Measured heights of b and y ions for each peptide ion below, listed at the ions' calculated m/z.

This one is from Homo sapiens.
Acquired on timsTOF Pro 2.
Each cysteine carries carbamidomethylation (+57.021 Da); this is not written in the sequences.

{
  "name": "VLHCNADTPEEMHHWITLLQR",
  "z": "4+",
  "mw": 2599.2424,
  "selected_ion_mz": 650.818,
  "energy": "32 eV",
  "mz": [303.178,405.682,416.262,456.206,529.346,533.811,624.292,630.393,667.861,732.382,743.477,796.904,810.356,845.430,911.404,929.557,1066.616,1203.675],
  "intensity": [487,685,216,703,469,1000,748,396,856,496,441,496,514,640,90,423,216,252],
  "ann": ["y2","b7^2+","y3","b8^2+","y4","y8^2+","b5","y5","y10^2+","y11^2+","y6","y12^2+","b7","y13^2+","b8","y7","y8","y9"]
}

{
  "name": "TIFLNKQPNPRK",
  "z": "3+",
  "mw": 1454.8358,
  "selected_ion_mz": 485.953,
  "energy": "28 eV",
  "mz": [303.214,362.207,400.267,434.262,491.283,514.310,547.825,589.334,611.362,621.359,717.429,739.421,845.488,867.516,981.559],
  "intensity": [266,250,258,320,324,301,590,35,1000,660,145,246,188,219,203],
  "ann": ["y2","b3","y3","y7^2+","y8^2+","y4","y9^2+","b5","y5","y10^2+","b6","y6","b7","y7","y8"]
}

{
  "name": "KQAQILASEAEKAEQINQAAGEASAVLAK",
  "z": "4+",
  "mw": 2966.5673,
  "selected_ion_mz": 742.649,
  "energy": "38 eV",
  "mz": [328.198,331.234,377.235,394.729,456.257,485.272,501.340,558.306,569.341,588.372,615.328,659.409,682.425,684.878,749.399,753.462,788.451,813.428,840.494,845.473,869.970,916.510,926.992,969.536,987.547,991.021,1026.540,1040.573,1062.058,1108.064,1115.605,1169.616,1256.666,1368.748],
  "intensity": [611,242,586,500,359,419,101,606,480,308,510,258,439,465,338,682,258,535,126,793,692,1000,460,338,268,404,389,167,419,318,293,354,500,217],
  "ann": ["b3","y3","b7^2+","y8^2+","b4","b9^2+","y5","y12^2+","b5","y6","y13^2+","y7","b6","b13^2+","b14^2+","b7","y8","b15^2+","b8","y9","b16^2+","y10","b17^2+","b9","y11","b18^2+","b19^2+","b10","b20^2+","y22^2+","y12","b11","y25^2+","b13"]
}

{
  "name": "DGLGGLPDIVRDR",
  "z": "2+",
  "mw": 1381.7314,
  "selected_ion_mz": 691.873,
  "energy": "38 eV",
  "mz": [343.161,400.183,513.267,658.399,725.346,773.426,870.479,1093.600,1097.606,1208.627],
  "intensity": [842,480,677,1000,417,575,157,520,323,472],
  "ann": ["b4","b5","b6","y5","b8","y6","y7","b11","y10","b12"]
}

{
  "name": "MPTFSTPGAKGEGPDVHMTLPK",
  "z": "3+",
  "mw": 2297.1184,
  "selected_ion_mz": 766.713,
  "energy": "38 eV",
  "mz": [229.101,244.166,330.148,357.250,477.217,519.276,547.787,564.249,602.787,640.819,665.296,704.866,726.397,768.896,817.422,825.465,867.946,890.408,911.462,971.445,984.996,1027.987,1035.520,1037.545,1084.046,1094.566,1223.609,1280.630,1358.641],
  "intensity": [226,208,220,280,411,387,488,345,518,393,185,464,244,714,536,339,548,405,310,506,494,65,417,220,1000,530,387,173,54],
  "ann": ["b2","y2","b3","y3","b4","y9^2+","y10^2+","b5","b12^2+","y12^2+","b6","y13^2+","y6","y15^2+","y16^2+","y7","y17^2+","b9","y18^2+","b19^2+","y19^2+","b20^2+","y20^2+","y9","y21^2+","y10","y11","y12","b14"]
}

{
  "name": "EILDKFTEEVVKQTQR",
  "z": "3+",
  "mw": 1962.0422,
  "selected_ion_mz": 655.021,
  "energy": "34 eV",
  "mz": [243.134,330.693,404.225,429.761,471.245,532.284,553.274,599.340,602.808,660.379,682.862,746.910,759.447,804.423,858.516,860.965,1105.541,1116.601,1204.610,1217.648],
  "intensity": [360,708,503,697,332,354,469,332,389,463,480,949,651,526,206,1000,354,114,240,51],
  "ann": ["b2","y5^2+","y3","y7^2+","b4","y4","b9^2+","b5","b10^2+","y5","y11^2+","y12^2+","y6","y13^2+","y7","y14^2+","b9","y9","b10","y10"]
}

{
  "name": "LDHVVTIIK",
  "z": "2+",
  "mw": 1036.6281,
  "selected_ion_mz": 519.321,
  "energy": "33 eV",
  "mz": [260.197,366.177,373.281,465.246,474.329,564.314,573.397,665.362,672.465,778.446,809.524,891.530,924.551],
  "intensity": [394,447,500,886,409,523,599,1000,644,765,470,432,629],
  "ann": ["y2","b3","y3","b4","y4","b5","y5","b6","y6","b7","y7","b8","y8"]
}

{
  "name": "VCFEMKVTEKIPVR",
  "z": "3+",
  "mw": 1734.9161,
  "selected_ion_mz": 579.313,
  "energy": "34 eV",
  "mz": [371.235,371.240,407.175,484.324,535.340,600.860,612.419,665.382,738.916,741.462,795.353,818.931,842.509,894.421,941.578,995.469,1069.673,1200.713],
  "intensity": [514,670,218,698,776,430,508,547,419,374,291,586,1000,168,352,123,285,251],
  "ann": ["y6^2+","y3","b3","y4","y9^2+","y10^2+","y5","y11^2+","y12^2+","y6","b6","y13^2+","y7","b7","y8","b8","y9","y10"]
}

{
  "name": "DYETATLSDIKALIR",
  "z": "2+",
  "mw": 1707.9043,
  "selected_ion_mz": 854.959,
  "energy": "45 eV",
  "mz": [279.098,288.203,401.287,408.140,472.324,509.188,580.225,600.419,681.273,713.503,794.357,828.530,881.389,915.562,996.416,1028.646,1129.694,1200.731,1301.779,1308.632,1430.821],
  "intensity": [579,389,459,422,265,778,368,584,692,957,243,481,141,1000,232,816,632,427,211,59,276],
  "ann": ["b2","y2","y3","b3","y4","b4","b5","y5","b6","y6","b7","y7","b8","y8","b9","y9","y10","y11","y12","b12","y13"]
}

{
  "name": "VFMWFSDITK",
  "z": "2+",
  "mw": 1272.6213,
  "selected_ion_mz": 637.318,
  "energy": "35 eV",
  "mz": [247.144,378.185,476.271,563.304,710.372,896.451,1027.492,1174.560],
  "intensity": [330,308,1000,551,286,373,378,195],
  "ann": ["b2","b3","y4","y5","y6","y7","y8","y9"]
}

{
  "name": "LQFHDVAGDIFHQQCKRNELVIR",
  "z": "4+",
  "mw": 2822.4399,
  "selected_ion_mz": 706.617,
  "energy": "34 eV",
  "mz": [406.208,526.277,658.367,722.396,754.868,983.458,1007.026,1042.545,1149.592],
  "intensity": [714,536,786,738,500,107,1000,583,976],
  "ann": ["b7^2+","b4","y10^2+","y11^2+","b13^2+","b9","y16^2+","y17^2+","y19^2+"]
}

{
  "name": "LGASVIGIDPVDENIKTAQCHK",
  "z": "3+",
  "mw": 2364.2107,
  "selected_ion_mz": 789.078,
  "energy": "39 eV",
  "mz": [242.150,598.356,672.322,711.440,744.346,770.383,827.896,884.438,912.949,969.491,985.525,1062.541,1099.568],
  "intensity": [830,340,1000,560,370,550,540,620,650,850,460,800,620],
  "ann": ["b3","b7","y11^2+","b8","y6","y13^2+","y14^2+","y15^2+","y16^2+","y17^2+","y8","y19^2+","y9"]
}

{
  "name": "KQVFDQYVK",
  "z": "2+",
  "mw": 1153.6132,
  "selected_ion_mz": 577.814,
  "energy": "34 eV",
  "mz": [257.161,356.229,503.298,537.303,618.325,652.330,746.383,799.398,898.467,909.446,1008.515,1026.526],
  "intensity": [504,566,628,566,403,860,535,566,659,1000,403,442],
  "ann": ["b2","b3","b4","y4","b5","y5","b6","y6","y7","b7","b8","y8"]
}